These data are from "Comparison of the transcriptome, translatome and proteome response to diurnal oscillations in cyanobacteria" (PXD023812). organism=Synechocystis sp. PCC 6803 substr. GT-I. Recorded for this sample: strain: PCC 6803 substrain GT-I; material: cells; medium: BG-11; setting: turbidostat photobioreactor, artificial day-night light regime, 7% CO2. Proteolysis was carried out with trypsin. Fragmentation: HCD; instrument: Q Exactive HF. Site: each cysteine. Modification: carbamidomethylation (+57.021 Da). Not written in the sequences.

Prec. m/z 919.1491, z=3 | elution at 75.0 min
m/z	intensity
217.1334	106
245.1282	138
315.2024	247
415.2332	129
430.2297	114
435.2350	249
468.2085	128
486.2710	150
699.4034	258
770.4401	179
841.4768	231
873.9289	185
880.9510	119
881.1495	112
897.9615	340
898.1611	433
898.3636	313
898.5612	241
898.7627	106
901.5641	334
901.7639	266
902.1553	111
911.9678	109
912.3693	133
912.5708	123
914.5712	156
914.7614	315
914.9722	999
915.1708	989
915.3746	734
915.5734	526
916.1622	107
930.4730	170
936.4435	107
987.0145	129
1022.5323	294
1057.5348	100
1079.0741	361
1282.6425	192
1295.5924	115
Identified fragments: 1079.0741 y19++, 1022.5323 y18++, 1282.6425 b23-NH3++, 873.9289 y15++, 930.4730 y16++, 987.0145 y17++, 468.2085 b4-H2O+
Best hit: ELQDIIAILGLDELSEEDRLTVDR
Confidence in the match: possible, 60%
Likely also present: EFNVGYNAASLEYVDMLAAGIVDPAK [z=3] - 315.2024 y3+, 430.2297 y4+, 699.4034 y7+, 770.4401 y8+, 841.4768 y9+, 1295.5924 b12+